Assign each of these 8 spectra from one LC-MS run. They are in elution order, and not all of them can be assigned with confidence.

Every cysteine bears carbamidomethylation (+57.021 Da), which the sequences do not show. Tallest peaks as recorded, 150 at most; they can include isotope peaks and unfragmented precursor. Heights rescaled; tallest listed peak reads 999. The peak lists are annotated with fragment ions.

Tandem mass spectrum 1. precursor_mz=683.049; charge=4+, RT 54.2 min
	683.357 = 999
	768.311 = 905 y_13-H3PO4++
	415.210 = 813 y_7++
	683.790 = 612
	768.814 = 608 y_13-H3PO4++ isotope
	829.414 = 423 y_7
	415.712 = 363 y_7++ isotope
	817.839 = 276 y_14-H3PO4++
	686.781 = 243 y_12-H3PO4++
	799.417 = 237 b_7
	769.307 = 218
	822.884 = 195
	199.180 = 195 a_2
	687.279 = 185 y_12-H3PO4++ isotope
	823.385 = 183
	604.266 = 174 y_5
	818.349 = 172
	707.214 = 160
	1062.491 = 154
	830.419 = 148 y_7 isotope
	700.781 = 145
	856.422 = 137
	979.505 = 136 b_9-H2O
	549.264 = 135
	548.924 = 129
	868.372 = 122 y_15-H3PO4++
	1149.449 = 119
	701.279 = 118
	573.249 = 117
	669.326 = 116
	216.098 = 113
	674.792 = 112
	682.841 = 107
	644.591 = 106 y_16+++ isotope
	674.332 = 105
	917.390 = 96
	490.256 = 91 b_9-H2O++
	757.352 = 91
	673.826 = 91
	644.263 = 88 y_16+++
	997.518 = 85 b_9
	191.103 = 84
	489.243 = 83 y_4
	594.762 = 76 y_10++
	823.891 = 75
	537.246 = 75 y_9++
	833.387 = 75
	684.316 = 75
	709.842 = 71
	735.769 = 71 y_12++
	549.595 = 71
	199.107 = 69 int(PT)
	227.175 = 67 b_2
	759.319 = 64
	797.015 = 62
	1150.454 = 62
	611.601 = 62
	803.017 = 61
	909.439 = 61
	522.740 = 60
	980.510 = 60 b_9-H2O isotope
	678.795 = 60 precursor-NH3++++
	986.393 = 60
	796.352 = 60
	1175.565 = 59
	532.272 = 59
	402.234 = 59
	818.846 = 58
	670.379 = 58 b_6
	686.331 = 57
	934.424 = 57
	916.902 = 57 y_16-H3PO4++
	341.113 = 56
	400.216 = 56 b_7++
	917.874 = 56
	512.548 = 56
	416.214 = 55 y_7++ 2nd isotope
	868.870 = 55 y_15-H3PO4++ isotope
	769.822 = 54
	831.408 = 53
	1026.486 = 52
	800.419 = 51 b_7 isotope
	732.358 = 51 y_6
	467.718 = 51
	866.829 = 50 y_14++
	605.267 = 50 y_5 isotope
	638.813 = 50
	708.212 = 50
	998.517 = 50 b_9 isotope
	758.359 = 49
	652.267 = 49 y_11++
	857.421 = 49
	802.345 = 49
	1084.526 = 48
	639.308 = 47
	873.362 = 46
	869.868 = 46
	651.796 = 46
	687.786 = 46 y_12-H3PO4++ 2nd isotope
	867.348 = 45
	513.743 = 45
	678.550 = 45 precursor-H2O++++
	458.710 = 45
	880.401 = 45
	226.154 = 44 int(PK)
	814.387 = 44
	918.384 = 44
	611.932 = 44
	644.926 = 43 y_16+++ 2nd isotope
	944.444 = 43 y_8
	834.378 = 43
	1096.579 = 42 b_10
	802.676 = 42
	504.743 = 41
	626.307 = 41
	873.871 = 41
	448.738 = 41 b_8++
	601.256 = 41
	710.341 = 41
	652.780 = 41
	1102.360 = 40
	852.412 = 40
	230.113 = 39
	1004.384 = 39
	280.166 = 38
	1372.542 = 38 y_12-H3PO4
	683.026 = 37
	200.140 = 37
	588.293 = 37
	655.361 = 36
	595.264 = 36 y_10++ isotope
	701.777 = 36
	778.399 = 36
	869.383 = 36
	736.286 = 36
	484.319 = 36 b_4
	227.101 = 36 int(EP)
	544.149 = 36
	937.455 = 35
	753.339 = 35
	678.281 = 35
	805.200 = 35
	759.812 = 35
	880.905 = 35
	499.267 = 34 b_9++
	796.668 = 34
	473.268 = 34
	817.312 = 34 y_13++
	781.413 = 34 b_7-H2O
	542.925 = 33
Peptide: LLKEGEEPTVYS[Phospho]DDEDPKDENAR (prob. 0.99)

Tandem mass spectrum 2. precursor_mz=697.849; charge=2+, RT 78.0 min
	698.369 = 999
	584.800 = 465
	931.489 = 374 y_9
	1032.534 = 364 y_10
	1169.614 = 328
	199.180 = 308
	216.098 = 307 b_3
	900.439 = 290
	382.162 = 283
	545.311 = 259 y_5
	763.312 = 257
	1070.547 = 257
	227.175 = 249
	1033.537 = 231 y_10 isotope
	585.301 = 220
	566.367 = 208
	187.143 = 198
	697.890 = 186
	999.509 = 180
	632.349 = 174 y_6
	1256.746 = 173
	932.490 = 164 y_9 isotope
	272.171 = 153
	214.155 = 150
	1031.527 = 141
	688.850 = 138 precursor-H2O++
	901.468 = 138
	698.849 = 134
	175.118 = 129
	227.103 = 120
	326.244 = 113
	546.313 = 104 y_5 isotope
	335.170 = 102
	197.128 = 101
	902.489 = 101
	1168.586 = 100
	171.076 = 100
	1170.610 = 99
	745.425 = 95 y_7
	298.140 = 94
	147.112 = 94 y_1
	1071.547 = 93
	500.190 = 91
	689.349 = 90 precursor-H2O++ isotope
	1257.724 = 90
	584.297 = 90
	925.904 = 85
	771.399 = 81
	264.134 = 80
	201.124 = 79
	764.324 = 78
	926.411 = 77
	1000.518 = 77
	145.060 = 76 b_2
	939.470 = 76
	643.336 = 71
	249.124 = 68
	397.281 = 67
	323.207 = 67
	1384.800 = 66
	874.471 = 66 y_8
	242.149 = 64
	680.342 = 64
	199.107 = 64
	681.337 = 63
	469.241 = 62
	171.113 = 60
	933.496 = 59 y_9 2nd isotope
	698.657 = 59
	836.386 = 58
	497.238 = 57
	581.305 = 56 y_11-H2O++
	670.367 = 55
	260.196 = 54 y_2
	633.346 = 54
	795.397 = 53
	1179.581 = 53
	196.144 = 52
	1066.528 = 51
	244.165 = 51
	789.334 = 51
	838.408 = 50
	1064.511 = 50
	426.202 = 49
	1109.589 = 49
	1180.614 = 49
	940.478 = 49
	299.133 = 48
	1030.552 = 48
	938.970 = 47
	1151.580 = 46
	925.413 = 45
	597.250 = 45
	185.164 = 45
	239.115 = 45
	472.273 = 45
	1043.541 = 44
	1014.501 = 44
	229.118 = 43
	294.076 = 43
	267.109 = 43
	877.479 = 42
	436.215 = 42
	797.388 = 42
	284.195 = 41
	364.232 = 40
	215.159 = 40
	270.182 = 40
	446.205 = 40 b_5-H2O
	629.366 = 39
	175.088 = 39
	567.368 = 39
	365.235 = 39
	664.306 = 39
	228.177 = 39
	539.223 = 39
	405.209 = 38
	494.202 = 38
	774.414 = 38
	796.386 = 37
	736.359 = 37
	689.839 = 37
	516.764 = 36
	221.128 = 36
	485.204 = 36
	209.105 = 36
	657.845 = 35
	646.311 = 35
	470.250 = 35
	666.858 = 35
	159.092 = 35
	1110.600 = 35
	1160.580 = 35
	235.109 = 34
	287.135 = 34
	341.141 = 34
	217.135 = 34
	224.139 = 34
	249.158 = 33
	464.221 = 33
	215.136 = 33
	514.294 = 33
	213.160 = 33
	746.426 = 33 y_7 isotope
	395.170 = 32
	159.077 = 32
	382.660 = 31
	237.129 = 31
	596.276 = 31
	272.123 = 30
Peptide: SGAFTGEISPGMIK (prob. 0.99)

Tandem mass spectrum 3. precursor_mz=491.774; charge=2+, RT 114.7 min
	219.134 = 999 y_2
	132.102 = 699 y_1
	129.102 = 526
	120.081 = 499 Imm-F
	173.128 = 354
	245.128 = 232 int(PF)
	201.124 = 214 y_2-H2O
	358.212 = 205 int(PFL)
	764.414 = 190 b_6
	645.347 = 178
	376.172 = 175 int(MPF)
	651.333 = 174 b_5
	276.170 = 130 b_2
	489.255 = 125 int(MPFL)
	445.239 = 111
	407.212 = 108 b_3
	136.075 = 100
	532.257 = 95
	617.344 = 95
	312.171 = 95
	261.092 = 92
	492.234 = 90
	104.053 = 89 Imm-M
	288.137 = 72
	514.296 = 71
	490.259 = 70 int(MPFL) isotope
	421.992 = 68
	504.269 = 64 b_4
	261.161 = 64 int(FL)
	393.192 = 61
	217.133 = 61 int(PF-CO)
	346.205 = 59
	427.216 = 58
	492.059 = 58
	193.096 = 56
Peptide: FKMPFLSI (prob. 0.99)

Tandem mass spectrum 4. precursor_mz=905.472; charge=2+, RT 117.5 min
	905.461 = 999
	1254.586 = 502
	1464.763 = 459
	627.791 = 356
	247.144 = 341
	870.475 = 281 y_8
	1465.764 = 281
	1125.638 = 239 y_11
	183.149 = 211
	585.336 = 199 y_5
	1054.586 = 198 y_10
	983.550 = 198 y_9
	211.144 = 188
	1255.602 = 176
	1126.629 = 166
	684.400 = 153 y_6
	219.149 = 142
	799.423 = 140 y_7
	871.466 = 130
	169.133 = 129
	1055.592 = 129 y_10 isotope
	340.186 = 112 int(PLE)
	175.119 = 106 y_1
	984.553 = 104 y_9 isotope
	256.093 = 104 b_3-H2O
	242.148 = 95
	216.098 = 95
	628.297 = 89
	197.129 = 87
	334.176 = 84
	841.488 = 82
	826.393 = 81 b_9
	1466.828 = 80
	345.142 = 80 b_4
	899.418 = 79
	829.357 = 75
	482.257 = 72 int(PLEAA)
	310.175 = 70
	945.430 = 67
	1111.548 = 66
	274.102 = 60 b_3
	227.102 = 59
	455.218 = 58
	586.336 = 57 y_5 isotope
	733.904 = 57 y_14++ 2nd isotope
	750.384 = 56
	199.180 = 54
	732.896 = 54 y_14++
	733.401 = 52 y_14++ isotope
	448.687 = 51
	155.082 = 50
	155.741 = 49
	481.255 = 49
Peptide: GSEAPLEAALADVPELAR via the M+1 peak (prob. 0.99)

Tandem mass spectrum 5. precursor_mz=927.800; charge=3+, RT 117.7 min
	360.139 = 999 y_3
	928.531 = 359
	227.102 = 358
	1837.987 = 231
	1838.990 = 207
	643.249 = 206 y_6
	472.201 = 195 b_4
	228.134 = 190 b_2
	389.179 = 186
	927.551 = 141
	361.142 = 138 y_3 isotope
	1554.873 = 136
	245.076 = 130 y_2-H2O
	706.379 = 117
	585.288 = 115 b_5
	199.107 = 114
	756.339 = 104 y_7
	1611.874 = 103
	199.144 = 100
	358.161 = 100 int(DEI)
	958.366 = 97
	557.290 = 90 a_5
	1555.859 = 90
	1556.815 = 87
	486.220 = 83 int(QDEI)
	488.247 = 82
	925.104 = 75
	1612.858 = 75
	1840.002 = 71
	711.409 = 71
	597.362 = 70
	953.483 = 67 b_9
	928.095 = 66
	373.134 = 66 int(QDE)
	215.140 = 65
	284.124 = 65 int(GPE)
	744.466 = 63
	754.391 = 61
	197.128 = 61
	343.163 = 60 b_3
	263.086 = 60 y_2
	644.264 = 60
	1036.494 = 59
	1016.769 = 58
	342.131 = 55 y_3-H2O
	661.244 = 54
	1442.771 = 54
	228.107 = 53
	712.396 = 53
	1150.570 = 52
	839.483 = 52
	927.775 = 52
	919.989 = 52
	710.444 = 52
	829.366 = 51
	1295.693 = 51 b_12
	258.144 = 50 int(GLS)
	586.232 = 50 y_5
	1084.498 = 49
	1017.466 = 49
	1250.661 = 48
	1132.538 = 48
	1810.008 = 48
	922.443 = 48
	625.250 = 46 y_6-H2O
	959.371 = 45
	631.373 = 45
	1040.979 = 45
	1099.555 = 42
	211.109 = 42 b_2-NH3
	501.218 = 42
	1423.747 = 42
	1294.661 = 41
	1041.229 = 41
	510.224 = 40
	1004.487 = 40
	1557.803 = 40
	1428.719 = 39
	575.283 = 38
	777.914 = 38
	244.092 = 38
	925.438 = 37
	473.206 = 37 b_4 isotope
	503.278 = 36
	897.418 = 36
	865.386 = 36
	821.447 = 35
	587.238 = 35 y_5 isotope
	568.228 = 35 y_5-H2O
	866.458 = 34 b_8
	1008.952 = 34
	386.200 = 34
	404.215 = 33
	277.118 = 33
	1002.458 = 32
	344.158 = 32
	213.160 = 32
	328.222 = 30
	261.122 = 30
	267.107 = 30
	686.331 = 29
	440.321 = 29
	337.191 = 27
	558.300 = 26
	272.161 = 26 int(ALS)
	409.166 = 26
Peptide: VQDEIPALSVSRPQTGLSFLGPEPED (prob. 0.90)

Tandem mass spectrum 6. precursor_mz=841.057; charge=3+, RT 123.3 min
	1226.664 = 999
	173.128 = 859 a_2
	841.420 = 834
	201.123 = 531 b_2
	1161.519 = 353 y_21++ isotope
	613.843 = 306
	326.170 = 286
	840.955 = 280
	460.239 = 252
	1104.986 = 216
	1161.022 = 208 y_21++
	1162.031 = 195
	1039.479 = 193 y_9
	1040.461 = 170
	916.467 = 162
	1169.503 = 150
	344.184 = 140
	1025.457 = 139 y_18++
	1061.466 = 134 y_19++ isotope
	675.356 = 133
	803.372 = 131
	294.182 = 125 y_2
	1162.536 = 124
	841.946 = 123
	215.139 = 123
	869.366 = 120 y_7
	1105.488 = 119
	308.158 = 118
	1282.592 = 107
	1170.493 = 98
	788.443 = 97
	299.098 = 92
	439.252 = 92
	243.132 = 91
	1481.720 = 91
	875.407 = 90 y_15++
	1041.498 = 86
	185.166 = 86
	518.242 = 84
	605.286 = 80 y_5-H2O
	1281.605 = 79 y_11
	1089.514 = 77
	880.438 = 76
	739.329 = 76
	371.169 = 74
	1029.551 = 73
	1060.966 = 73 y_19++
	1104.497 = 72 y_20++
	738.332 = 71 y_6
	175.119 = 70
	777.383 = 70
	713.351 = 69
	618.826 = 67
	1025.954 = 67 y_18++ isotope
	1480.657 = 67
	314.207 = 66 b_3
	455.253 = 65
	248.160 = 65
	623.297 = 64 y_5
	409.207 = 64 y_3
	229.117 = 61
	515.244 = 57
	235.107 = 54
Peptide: TVLSANADHMAQ[Deamidated]IEGLMDDVDFK (prob. 0.10); alternatively TVLSAN[Deamidated]ADHMAQIEGLMDDVDFK (prob. 0.10); alternatively none of these (prob. 0.80)
Too few site-determining ions to place the modification firmly.

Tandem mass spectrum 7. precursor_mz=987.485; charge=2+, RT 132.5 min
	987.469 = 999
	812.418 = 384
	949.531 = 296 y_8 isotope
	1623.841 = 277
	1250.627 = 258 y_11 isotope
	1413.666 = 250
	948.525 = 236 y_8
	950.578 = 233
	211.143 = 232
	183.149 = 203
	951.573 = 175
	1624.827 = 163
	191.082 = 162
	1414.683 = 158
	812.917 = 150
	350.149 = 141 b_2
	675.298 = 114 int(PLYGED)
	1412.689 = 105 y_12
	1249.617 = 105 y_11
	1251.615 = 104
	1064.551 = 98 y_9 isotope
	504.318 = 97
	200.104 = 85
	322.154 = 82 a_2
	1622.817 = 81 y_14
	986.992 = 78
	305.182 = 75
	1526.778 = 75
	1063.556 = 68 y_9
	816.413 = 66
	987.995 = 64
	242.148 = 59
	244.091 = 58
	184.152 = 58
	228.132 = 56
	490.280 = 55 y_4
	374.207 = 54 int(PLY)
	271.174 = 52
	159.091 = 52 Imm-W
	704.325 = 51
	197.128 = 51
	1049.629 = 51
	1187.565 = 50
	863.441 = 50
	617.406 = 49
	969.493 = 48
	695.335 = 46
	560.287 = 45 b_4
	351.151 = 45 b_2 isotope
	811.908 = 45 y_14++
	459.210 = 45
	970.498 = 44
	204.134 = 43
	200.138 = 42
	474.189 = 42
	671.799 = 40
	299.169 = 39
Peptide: YWPLYGEDPITFAPFR via the M+2 peak (prob. 0.90)

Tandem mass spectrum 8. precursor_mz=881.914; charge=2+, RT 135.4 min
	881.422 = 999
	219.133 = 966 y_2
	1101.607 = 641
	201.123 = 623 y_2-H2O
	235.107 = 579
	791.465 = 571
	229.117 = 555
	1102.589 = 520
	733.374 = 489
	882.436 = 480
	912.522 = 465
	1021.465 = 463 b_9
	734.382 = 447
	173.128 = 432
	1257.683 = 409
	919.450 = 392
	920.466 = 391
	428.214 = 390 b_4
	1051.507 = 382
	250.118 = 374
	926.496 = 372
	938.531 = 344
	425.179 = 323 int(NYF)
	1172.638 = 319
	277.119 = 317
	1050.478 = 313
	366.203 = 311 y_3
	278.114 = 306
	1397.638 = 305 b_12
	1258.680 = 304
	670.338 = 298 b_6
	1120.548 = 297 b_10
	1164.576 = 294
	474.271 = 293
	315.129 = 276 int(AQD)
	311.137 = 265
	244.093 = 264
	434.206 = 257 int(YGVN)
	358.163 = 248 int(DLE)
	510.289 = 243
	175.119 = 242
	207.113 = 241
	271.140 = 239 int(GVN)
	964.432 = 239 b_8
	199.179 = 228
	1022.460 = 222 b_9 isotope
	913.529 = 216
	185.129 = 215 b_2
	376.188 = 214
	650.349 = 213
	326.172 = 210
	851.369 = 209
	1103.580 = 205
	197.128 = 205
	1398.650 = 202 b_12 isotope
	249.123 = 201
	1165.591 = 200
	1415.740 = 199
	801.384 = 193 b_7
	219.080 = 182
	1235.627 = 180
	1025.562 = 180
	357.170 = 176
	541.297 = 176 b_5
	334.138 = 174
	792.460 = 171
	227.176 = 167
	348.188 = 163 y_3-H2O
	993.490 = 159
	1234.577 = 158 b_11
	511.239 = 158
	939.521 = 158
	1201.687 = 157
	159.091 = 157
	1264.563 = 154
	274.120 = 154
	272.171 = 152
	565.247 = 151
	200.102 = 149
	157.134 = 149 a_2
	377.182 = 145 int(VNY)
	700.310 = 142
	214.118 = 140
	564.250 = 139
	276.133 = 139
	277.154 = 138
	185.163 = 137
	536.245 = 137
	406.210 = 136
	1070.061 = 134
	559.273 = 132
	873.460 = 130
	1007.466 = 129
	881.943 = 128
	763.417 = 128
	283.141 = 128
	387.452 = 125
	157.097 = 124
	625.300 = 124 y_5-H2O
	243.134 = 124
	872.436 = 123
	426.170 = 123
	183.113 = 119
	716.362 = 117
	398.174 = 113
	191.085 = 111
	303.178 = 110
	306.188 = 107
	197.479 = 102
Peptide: IAQDLEMYGVNYFSI (prob. 0.99)

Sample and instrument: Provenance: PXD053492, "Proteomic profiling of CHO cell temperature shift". The sample was taken from Cricetulus griseus. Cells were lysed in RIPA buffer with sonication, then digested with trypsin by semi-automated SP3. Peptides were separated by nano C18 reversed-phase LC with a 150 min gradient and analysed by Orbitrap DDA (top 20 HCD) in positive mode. Sample conditions: strain: CHO-K1 (monoclonal antibody producing); material: cells; medium: SFM-II; treatment: temperature shift to 31 °C. Digested with trypsin. The instrument was Orbitrap Eclipse, and the fragmentation method was HCD.